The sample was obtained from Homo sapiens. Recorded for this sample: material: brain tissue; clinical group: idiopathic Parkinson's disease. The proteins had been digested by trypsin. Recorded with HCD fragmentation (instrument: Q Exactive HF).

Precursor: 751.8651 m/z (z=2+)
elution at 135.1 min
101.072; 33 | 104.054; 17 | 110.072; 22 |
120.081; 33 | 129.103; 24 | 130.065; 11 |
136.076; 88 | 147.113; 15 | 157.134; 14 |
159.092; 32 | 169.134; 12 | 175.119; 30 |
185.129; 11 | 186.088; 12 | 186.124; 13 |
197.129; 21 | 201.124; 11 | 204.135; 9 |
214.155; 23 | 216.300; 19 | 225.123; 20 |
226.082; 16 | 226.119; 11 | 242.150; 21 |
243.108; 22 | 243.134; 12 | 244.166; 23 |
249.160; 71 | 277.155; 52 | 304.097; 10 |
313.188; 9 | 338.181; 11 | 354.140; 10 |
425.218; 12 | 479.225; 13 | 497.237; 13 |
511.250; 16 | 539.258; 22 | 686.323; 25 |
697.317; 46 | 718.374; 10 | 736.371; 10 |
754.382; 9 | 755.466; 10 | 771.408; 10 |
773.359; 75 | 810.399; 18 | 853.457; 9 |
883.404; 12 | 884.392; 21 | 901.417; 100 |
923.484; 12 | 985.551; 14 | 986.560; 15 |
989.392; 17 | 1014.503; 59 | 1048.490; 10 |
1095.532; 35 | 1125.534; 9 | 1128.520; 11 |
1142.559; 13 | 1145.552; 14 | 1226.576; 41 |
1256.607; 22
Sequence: YLMGDLLGEGSYGK
Confidence in the match: 99%
Lower-ranked matches: n/a
Modified residues: none; Elemental formula: C67H103N15O22S; Matched intensity: 32%; Source protein: Serine/threonine-protein kinase STK11 (STK11, Q15831); Position in protein: 49-62
Marked peaks:
101.072; 33 [?] | 104.054; 17 [immonium M] | 110.072; 22 [?] |
120.081; 33 [?] | 129.103; 24 [y1-H2O] | 130.065; 11 [?] |
136.076; 88 [immonium Y] | 147.113; 15 [y1] | 157.134; 14 [?] |
159.092; 32 [?] | 169.134; 12 [?] | 175.119; 30 [?] |
185.129; 11 [?] | 186.088; 12 [?] | 186.124; 13 [y2-H2O] |
197.129; 21 [?] | 201.124; 11 [?] | 204.135; 9 [y2] |
214.155; 23 [?] | 216.300; 19 [?] | 225.123; 20 [?] |
226.082; 16 [?] | 226.119; 11 [?] | 242.150; 21 [?] |
243.108; 22 [?] | 243.134; 12 [?] | 244.166; 23 [?] |
249.160; 71 [a2] | 277.155; 52 [b2] | 304.097; 10 [int MGD] |
313.188; 9 [?] | 338.181; 11 [?] | 354.140; 10 [?] |
425.218; 12 [?] | 479.225; 13 [?] | 497.237; 13 [?] |
511.250; 16 [y5] | 539.258; 22 [?] | 686.323; 25 [?] |
697.317; 46 [y7] | 718.374; 10 [?] | 736.371; 10 [?] |
754.382; 9 [?] | 755.466; 10 [?] | 771.408; 10 [?] |
773.359; 75 [?] | 810.399; 18 [y8] | 853.457; 9 [?] |
883.404; 12 [?] | 884.392; 21 [?] | 901.417; 100 [?] |
923.484; 12 [y9] | 985.551; 14 [?] | 986.560; 15 [?] |
989.392; 17 [?] | 1014.503; 59 [?] | 1048.490; 10 [?] |
1095.532; 35 [y11] | 1125.534; 9 [?] | 1128.520; 11 [?] |
1142.559; 13 [?] | 1145.552; 14 [?] | 1226.576; 41 [y12] |
1256.607; 22 [?]
Further peaks fit a co-eluting peptide: QLANSLSGVQNQLQSFNSYR, 3+, precursor 752.05. Ions: y1 175.119, b2 242.150, b3 313.188, y2 338.181, y3 425.218, y4 539.258, y5 686.323, y6 773.359, y7 901.417, y8 1014.503, y9 1142.559, y10 1256.607